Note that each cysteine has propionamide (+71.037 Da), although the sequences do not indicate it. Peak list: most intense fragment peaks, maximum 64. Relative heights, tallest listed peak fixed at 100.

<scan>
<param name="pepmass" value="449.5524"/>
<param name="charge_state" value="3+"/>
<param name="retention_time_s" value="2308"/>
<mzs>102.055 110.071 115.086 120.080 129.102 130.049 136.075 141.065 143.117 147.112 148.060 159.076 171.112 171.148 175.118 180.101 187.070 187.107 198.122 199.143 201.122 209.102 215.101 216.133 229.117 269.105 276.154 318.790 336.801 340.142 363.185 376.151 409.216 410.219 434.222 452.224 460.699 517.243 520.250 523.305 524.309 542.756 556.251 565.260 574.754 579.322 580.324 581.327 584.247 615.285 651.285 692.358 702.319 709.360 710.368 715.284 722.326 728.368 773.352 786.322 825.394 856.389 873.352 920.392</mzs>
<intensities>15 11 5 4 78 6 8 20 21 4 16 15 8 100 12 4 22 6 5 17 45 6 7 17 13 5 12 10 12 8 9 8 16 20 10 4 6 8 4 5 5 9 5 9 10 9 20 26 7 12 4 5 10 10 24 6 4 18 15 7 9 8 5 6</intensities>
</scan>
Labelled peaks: 148.060: y1 +E | 276.154: y2 +K | 363.185: y3 +S | 434.222: y4 +A | 565.260: y5 +M | 702.319: y6 +H | 773.352: y7 +A | 920.392: y8 +M(+15.99) | 460.699: y8^2 | 517.243: y9^2 +L | 574.754: y10^2 +D | 199.143: b2 +VV | 130.049: y1-H2O | 209.102: y4-NH3^2 | 856.389: y8-CH4SO | 542.756: y10-CH4SO^2 | 615.285: y11-H2O^2 | 581.327: b6-CH4SO | 171.148: a2 | 340.142: int(AHM) | 376.151: int(DLM(+15.99)) | 102.055: imm(E) | 110.071: imm(H)
Best match: VVDLM(+15.99)AHMASKE, 99%
Modified residues: oxidation on M5
Monoisotopic mass: 1345.6370 Da
Precursor error: -1.2 ppm
Intensity explained: 40%
Backbone bonds with an ion: 10 of 11
Observed mass: 1345.635 Da
Order not fixed by the main ion series: none

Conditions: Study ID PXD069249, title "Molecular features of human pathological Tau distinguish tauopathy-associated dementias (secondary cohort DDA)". Sample source (organism): Homo sapiens. The sample: material: brain tissue, Brodmann area 39; extract: sarkosyl-insoluble fraction; clinical group: corticobasal degeneration. The proteins underwent trypsin digestion. These are HCD spectra acquired on Q Exactive HF.